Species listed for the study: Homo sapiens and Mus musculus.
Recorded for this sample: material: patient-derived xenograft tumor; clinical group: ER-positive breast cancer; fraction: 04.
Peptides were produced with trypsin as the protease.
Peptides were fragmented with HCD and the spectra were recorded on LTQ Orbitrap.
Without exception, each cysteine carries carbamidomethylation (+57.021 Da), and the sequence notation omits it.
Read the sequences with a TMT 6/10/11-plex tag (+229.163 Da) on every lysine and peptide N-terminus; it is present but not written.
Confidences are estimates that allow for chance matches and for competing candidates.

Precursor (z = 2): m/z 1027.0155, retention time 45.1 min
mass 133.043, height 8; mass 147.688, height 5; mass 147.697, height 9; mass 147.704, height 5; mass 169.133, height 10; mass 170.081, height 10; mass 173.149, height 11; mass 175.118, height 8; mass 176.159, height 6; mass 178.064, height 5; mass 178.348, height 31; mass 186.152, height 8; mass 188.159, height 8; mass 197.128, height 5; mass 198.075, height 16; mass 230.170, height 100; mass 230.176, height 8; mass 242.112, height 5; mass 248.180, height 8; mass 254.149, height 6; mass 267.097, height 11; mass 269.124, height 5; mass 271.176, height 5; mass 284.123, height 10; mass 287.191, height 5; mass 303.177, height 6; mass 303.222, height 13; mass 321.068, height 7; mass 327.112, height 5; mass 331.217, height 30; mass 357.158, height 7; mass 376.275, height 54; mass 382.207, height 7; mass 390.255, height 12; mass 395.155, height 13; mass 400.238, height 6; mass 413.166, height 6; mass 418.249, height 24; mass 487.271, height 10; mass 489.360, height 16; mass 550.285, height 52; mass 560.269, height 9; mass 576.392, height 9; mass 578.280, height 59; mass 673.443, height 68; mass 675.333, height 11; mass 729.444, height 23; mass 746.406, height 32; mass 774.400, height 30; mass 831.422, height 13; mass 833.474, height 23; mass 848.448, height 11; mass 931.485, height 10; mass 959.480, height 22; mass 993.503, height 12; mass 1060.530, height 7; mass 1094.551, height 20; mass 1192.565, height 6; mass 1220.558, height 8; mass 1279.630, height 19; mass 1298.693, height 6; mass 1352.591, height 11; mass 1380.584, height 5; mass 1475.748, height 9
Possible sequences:
- TSCPVGQTCCPSLK, probability 0.99
Chemical formula: C79[13C]8H147N21[15N]2O27S3; Intensity explained: 74%; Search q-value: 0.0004; Source protein: Progranulin (Grn, P28798)
Peak labels:
133.043 imm C(cam)
169.133 int(PV-CO)
197.128 int(PV)
230.170 tag ion
254.149 int(PVG)
303.222 a1
321.068 int(CC)
331.217 b1
357.158 int(CPV)
376.275 y1
382.207 int(PVGQ)
390.255 a2
400.238 b2-H2O
418.249 b2
489.360 y2
550.285 a3
560.269 b3-H2O
576.392 y3
578.280 b3
673.443 y4
675.333 b4
746.406 a5
774.400 b5
831.422 b6
833.474 y5
931.485 a7
959.480 b7
993.503 y6
1060.530 b8
1094.551 y7
1192.565 a9
1220.558 b9
1279.630 y9
1352.591 a10
1380.584 b10
1475.748 y11